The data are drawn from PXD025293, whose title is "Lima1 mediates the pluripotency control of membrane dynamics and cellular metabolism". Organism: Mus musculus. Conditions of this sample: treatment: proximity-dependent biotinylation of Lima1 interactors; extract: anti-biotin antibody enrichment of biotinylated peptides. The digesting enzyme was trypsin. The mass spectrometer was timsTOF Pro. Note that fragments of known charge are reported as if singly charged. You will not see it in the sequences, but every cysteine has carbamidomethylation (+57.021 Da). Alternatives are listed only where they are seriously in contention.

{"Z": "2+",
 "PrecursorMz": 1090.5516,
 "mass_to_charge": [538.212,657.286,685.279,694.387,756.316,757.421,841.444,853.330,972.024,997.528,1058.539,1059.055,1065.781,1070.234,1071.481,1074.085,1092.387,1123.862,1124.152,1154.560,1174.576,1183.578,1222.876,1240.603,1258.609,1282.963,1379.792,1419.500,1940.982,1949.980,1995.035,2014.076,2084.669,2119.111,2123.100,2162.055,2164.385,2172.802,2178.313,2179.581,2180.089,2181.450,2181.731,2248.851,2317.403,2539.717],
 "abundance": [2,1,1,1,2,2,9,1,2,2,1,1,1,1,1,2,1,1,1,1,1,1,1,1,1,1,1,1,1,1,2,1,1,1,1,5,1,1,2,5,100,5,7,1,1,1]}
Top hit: WFGM(ox)FANLSLGVPYSISFK
Posterior probability: 90%
Backbone bonds with an ion: 5 of 18
Source protein: Sphingolipid delta(4)-desaturase DES1 (Degs1, O09005)
Protein's organism: Mus musculus
Observed mass: 2179.089 Da
Peak labels:
- 538.212: b4
- 657.286: a5
- 685.279: b5
- 756.316: b6
- 841.444: y7
- 853.330: b7-NH3
- 997.528: y9
- 2180.089: precursor